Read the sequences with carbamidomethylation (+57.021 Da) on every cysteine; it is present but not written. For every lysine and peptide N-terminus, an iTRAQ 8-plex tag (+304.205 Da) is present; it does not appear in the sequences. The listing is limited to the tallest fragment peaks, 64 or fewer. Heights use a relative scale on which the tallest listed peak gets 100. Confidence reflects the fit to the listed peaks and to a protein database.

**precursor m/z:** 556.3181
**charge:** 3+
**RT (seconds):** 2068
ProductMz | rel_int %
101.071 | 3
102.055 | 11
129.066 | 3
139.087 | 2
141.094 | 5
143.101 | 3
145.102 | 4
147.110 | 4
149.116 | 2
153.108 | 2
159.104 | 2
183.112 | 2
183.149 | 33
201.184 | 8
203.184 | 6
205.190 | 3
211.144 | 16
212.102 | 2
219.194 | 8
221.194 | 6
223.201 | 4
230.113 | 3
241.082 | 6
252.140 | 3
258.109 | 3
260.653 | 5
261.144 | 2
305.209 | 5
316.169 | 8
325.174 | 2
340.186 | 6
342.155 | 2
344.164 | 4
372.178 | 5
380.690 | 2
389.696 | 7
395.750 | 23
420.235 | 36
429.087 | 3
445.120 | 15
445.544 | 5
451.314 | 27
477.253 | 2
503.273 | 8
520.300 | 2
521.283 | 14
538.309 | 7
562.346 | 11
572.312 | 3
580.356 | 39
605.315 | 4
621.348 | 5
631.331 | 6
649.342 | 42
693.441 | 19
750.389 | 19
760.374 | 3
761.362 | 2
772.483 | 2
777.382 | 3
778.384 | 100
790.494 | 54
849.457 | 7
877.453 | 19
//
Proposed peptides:
#1 DTQEVPLEK (0.99)
Mods: only the fixed ones
Monoisotopic mass: 1665.9399 Da
Error: -4.4 ppm
Explained intensity: 77%
Bonds covered: 8 of 8
Neutral mass: 1665.932 Da
Residues whose order the peaks leave open: none
Fragment assignments:
Q immonium 101.07
E immonium 102.06
internal PL-CO 183.15
internal PL 211.14
internal TQ-H2O 212.10
internal TQ 230.11
internal QE 258.11
cleaved tag 305.21
internal PLE 340.19
y4^2 395.75
b1 420.24
y1 451.31
b2-H2O 503.27
b2 521.28
y2-H2O 562.35
y2 580.36
a3 621.35
b3-H2O 631.33
b3 649.34
y3 693.44
a4 750.39
b4-H2O 760.37
b4-NH3 761.36
y4-H2O 772.48
b4 778.38
y4 790.49
a5 849.46
b5 877.45

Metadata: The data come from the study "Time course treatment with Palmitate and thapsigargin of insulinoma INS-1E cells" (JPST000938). Taxon: Rattus rattus. Sample details: material: INS-1E insulinoma cells; strain: INS-1E. Digestion: trypsin. Setup: LTQ Orbitrap Velos, HCD.